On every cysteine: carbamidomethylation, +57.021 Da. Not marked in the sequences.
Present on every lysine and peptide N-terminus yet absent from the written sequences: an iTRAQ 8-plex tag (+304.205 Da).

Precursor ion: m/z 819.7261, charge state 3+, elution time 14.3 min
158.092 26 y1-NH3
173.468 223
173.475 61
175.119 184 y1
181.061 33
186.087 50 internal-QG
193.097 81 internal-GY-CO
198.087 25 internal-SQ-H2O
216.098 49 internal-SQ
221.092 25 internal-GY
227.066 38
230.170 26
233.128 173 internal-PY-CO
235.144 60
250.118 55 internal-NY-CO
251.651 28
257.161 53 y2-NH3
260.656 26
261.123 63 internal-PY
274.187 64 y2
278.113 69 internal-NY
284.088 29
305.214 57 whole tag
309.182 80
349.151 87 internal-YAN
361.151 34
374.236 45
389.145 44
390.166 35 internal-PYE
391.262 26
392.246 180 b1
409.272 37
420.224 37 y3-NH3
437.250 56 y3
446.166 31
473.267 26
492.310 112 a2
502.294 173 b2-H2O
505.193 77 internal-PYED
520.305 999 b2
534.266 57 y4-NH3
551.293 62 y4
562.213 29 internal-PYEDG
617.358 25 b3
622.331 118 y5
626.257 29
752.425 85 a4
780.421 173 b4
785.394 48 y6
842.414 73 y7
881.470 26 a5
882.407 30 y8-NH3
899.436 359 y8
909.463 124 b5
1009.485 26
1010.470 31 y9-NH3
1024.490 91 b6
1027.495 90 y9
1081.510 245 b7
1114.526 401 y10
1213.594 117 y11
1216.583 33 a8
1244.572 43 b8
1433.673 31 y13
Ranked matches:
1. SQPYEDGYVSQGGYANYVR - 99%
Modifications: only the fixed ones
Chemical formula: C102[13C]7H157N28[15N]O36
Monoisotopic mass: 2456.1551 Da
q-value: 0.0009
From protein: NADP-dependent alcohol dehydrogenase 6 (ADH6, Q04894)
Location: 122-140
Species: Saccharomyces cerevisiae
Specificity: one end was not made by the enzyme
Order taken from the database: none

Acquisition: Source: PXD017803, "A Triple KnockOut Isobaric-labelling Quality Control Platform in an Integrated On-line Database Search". The sample under study is from Saccharomyces cerevisiae. Cleaved with trypsin. Note that fragmentation was by HCD.